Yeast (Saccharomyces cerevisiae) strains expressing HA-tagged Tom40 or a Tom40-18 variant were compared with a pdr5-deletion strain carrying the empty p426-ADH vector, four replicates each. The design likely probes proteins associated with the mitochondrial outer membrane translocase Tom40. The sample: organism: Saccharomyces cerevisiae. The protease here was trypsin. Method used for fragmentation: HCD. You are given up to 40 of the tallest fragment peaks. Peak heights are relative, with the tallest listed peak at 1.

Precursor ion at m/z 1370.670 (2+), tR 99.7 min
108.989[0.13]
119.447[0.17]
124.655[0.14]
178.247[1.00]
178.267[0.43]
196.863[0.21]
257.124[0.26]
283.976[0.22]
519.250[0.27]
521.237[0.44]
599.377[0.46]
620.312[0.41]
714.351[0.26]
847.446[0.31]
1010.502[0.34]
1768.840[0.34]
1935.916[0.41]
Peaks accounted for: 257.124 int. NAA, 519.250 b5, 521.237 y4, 620.312 b6, 847.446 y7, 1010.502 y8, 1935.916 y17
Top candidate: YVNAATGKPAPMISDDVYNIVMENK (confidence 90%)
PTMs: none | Molecular formula: C120H190N30O39S2 | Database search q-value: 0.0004 | Measured neutral mass: 2739.325 Da | Stretches of unproven order: Y1-A5, G7-K8, P9-V17, N19-V21, M22-K25